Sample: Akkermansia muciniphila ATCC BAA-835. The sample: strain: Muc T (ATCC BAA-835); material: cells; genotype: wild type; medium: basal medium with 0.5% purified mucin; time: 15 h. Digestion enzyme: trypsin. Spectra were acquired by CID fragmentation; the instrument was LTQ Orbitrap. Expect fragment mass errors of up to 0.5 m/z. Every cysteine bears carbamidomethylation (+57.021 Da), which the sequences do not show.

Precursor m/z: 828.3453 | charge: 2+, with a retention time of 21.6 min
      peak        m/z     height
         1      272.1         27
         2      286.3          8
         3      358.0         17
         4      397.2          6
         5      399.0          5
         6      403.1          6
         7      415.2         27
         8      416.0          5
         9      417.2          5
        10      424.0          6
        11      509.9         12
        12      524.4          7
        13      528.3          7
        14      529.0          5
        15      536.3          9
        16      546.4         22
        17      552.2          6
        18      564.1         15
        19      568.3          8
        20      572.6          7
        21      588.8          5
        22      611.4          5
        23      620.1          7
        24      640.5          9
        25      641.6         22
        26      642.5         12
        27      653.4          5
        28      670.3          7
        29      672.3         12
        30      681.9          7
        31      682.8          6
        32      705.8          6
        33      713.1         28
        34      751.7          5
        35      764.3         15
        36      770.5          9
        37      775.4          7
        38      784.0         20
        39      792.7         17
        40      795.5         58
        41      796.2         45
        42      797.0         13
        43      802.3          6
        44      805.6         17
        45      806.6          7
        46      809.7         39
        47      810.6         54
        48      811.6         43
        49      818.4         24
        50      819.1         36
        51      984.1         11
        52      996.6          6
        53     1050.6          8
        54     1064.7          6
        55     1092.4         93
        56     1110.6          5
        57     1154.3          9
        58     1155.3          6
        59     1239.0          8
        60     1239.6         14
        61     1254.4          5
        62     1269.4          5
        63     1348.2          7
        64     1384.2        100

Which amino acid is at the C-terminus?
R (arginine).

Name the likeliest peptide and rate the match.
1) TEGEFPCYGNNDPR (99%)

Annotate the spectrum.
272.1 -> y2; 399.0 -> b4-H2O; 536.3 -> a5; 564.1 -> b5; 672.3 -> y6; 818.4 -> y7-NH3; 819.1 -> prec-H2O²⁺; 1092.4 -> y9; 1239.6 -> y10; 1269.4 -> b11; 1384.2 -> b12

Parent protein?
Formate acetyltransferase (Amuc_1543, B2ULH7), residues 561 to 574.

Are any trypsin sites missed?
No missed cleavages.

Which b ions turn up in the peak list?
b5, b11 and b12.